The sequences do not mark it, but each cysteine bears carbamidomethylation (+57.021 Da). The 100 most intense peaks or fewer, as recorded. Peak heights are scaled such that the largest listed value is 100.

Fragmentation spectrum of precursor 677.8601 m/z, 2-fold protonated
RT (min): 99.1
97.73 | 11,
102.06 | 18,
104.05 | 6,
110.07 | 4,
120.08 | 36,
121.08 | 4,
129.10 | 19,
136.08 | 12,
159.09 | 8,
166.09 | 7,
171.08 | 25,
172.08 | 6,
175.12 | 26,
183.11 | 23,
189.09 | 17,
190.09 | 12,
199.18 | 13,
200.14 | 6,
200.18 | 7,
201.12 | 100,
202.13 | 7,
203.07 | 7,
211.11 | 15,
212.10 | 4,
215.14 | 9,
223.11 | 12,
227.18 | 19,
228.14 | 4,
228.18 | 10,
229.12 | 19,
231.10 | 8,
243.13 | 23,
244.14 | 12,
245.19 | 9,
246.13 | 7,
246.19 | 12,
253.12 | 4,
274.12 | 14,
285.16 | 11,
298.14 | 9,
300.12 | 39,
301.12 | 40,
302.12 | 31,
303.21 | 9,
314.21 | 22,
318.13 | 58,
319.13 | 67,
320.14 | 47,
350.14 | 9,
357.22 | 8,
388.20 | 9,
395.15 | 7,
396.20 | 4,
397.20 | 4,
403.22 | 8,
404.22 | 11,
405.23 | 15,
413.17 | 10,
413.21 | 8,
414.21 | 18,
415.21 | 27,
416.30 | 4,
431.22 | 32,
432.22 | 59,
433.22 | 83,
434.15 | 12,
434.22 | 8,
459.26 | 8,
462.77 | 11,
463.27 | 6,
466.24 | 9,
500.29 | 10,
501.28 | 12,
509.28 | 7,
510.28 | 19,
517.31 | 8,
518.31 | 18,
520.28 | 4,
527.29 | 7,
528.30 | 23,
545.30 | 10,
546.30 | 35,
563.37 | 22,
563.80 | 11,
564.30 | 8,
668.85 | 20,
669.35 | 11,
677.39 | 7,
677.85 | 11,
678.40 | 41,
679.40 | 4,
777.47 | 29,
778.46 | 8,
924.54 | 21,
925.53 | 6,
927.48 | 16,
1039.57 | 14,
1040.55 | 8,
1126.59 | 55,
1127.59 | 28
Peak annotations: y(1) = 175.12, y(2) = 303.21, y(3) = 416.30, y(4) = 563.37, y(6) = 777.47, y(7) = 924.54, y(7)++ = 462.77, y(8) = 1039.57, y(8)++ = 520.28, y(9) = 1126.59, y(9)++ = 563.80, b(2) = 229.12, b(2)-H2O = 211.11, b(3)-H2O = 298.14, b(4)-H2O = 413.17, a(1) = 102.06, a(2) = 201.12, prec-H2O++ = 668.85, internal-SDF = 350.14, imm F = 120.08, imm F isotope = 121.08, a(2) isotope = 202.13, y(7)++ isotope = 463.27, y(9)++ isotope = 564.30, prec-H2O++ isotope = 669.35, y(9) isotope = 1127.59
Best candidate: EVSDFVDFIKR (confident)
Calculated mass: 1353.6929 Da; Error: +9.4 ppm; Matched intensity: 29%; Protein: Protein disulfide-isomerase (NEMVEDRAFT_v1g218982, A7SXD7); Observed mass: 1353.706 Da; Residues whose order the peaks leave open: E1-V2, V6-D7

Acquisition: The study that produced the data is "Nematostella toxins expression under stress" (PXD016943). organism=Nematostella vectensis. Experimental condition: material: whole polyps (3 females pooled); strain: North Carolina population; treatment: control (20 °C, normal conditions). Protein digestion was performed with trypsin. Instrument: Q Exactive; fragmentation: HCD.